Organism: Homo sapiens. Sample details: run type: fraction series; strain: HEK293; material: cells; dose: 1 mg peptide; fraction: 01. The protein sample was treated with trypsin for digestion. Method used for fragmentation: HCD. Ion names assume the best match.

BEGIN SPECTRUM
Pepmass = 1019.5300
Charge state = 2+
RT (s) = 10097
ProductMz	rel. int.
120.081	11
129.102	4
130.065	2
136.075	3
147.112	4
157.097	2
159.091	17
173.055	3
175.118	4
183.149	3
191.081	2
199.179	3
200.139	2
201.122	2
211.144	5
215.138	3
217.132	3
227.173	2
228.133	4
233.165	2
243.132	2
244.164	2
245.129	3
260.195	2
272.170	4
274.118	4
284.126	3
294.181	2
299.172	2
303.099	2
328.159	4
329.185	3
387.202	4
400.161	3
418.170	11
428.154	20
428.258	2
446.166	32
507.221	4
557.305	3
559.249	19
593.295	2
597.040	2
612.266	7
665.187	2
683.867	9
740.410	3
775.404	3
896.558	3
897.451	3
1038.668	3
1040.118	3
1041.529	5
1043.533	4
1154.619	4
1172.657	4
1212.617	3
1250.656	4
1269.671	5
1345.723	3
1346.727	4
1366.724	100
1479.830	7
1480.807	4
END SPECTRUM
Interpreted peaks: VG-CO internal = 129.102, VG internal = 157.097, immonium W = 159.091, b1 = 173.055, y1 = 175.118, LP-CO internal = 183.149, LL-CO internal = 199.179, LP internal = 211.144, LE-CO internal = 215.138, LL internal = 227.173, LE internal = 243.132, y2 = 272.170, SW internal = 274.118, SWL internal = 387.202, a3 = 418.170, b3-H2O = 428.154, y4 = 428.258, b3 = 446.166, y5 = 557.305, b4 = 559.249, y13++ = 683.867, y14++ = 740.410, y8 = 896.558, y12 = 1269.671, y13 = 1366.724, y14 = 1479.830
ID: [Carbamyl]-ESWLLPGSNDLLLEVGPR - confident, 99%
Mods: carbamylation on the N-terminus | Intensity explained: 68% | From protein: Phosphoribosylformylglycinamidine synthase (PFAS, O15067) | Organism: Homo sapiens | Precursor neutral mass: 2037.045 Da | Residues whose order the peaks leave open: S2-W3, G7-D10, V15-G16